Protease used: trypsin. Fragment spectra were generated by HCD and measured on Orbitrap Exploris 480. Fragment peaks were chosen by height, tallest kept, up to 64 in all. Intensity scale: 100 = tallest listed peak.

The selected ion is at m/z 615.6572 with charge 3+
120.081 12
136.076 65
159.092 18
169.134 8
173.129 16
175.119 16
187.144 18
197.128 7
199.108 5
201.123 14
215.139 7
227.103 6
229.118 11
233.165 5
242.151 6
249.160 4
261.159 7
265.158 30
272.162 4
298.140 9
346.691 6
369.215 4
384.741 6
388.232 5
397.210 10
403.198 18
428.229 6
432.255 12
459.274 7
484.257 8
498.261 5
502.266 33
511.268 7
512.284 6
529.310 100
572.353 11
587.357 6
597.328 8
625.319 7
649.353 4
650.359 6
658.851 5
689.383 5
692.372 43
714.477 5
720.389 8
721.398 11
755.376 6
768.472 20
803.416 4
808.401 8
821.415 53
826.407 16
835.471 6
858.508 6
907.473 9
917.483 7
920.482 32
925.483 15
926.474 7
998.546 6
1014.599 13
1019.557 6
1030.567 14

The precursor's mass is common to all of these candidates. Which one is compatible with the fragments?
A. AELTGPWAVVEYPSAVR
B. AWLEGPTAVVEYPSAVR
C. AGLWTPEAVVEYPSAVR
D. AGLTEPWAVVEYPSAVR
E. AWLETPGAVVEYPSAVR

It's C: AGLWTPEAVVEYPSAVR. Series b and y, matched ions: 12 for A, 12 for B, 15 for C, 13 for D and 12 for E.

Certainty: 99%
Annotated peaks:
  136.076 imm(Y)
  159.092 imm(W)
  175.119 y1
  199.108 internal-TP
  201.123 internal-VE-CO
  227.103 internal-PE
  229.118 internal-VE
  242.151 b3
  265.158 y5++
  298.140 internal-PEA
  346.691 y6++
  397.210 internal-PEAV
  428.229 b4
  432.255 y4
  511.268 b5-H2O
  512.284 y5-NH3
  529.310 y5
  625.319 internal-PEAVVE
  658.851 y12++
  692.372 y6
  755.376 b7
  803.416 y7-H2O
  808.401 b8-H2O
  821.415 y7
  826.407 b8
  907.473 b9-H2O
  920.482 y8
  925.483 b9
  1019.557 y9